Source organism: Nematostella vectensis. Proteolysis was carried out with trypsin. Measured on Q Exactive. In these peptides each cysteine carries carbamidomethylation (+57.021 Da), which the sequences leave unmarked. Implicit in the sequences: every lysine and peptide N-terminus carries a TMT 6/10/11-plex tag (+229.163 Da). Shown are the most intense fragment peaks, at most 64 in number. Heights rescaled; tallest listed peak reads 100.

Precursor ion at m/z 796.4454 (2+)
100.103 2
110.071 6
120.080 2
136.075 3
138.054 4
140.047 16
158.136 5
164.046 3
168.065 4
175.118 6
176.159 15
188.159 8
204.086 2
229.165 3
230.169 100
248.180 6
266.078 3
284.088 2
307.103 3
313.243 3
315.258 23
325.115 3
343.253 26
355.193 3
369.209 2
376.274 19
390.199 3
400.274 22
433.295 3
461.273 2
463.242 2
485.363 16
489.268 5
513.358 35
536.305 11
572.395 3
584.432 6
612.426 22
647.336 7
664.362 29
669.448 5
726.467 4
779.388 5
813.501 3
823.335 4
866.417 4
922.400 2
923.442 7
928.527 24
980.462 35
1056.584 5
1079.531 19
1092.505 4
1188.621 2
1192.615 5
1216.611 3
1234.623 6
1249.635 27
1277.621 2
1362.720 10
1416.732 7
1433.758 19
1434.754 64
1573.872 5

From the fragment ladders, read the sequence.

A neutral mass of 1590.876 Da follows from the precursor at m/z 796.4454 with charge 2+.

Reading the y ions from the C-terminus, with water plus a proton (19.018) as the start:
y1 376.274: +357.256 = K(+229.16)
y2 536.305: +160.031 = C(+57.02)
y3 664.362: +128.057 = Q
y4 779.388: +115.026 = D
y5 866.417: +87.029 = S
y6 923.442: +57.025 = G
y7 980.462: +57.020 = G
y8 1079.531: +99.069 = V
y9 1192.615: +113.084 = L/I
y10 1249.635: +57.020 = G
Final y -> MH+: 342.25 = L/I with the terminal +229.16

The b ions, taken from the N-terminus, build up from a proton (1.007):
b1 343.253: +342.246 = L/I with the terminal +229.16
b2 400.274: +57.021 = G
b3 513.358: +113.084 = L/I
b4 612.426: +99.068 = V
b5 669.448: +57.022 = G
b6 726.467: +57.019 = G
b7 813.501: +87.034 = S
b8 928.527: +115.026 = D
b9 1056.584: +128.057 = Q
b10 1216.611: +160.027 = C(+57.02)
Between the last b ion and the whole peptide (MH+ - H2O): 357.26 = K(+229.16)

We match the spectrum to IGLVGGSDQCK, calculated mass 1590.881 Da. The masses do not tell L from I, so that choice is not read from the ladders.

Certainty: 99%
Fragment ions: {"tag ion": 230.169, "a1": 315.258, "b1": 343.253, "y1": 376.274, "b2": 400.274, "a3": 485.363, "b3": 513.358, "y2": 536.305, "a4": 584.432, "b4": 612.426, "y3-NH3": 647.336, "y3": 664.362, "b5": 669.448, "b6": 726.467, "y4": 779.388, "b7": 813.501, "y5": 866.417, "y6": 923.442, "b8": 928.527, "y7": 980.462, "b9": 1056.584, "y8": 1079.531, "a10": 1188.621, "y9": 1192.615, "b10": 1216.611, "y10": 1249.635}